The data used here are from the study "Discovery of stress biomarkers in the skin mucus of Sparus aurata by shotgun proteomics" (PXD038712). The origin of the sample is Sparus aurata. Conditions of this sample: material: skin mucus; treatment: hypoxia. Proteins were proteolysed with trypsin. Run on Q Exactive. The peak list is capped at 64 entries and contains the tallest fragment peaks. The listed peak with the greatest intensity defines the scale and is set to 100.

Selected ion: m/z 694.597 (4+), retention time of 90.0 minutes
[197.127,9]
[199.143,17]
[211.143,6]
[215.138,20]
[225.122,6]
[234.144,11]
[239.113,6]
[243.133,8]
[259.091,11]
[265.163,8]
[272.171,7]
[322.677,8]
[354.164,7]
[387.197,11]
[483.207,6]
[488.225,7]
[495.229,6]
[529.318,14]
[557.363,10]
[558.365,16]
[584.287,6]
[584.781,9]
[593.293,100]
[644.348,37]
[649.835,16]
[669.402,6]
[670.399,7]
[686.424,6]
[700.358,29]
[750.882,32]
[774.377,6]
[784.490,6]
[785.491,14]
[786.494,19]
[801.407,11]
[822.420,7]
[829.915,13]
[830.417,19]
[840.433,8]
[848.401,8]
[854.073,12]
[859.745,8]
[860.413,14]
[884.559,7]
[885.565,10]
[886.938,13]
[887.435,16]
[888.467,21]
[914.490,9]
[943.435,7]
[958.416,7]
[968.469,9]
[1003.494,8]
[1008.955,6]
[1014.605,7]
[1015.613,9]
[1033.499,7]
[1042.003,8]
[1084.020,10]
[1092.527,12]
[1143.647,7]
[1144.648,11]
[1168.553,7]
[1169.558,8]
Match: VVNAAHTFYNGTTTLPISDEDRTPR (0.99)
PTMs: none
Chemical formula: C120H187N35O41
Theoretical neutral mass: 2774.3624 Da
From protein: GMP synthase [glutamine-hydrolyzing] (GMPS, A0A671YCN0)
Position in protein: 297-321
Taxon: Sparus aurata
Observed mass: 2774.359 Da
Residues the ladder does not order: N3-A5, P16-I17, S18-D19, R22-T23, P24-R25
Peak identities:
197.127	internal TL-H2O
199.143	b2
211.143	internal LP
215.138	internal TL
239.113	internal HT
265.163	y4^2
272.171	y2
322.677	y5^2
387.197	y6^2
488.225	y8^2
529.318	y4
584.287	y10-H2O^2
584.781	y10-NH3^2
593.293	y10^2
644.348	y5
649.835	y11^2
700.358	y12^2
750.882	y13^2
774.377	y20^3
801.407	y14^2
822.420	b8-H2O
829.915	y15^2
830.417	y15^2 iso1
840.433	b8
859.745	y23^3
886.938	y16^2
887.435	y16^2 iso1
958.416	y8-NH3
968.469	y17^2
1003.494	b9
1033.499	y18-NH3^2
1042.003	y18^2
1084.020	y19-NH3^2
1092.527	y19^2
1168.553	y10-NH3
1169.558	y10-NH3 iso1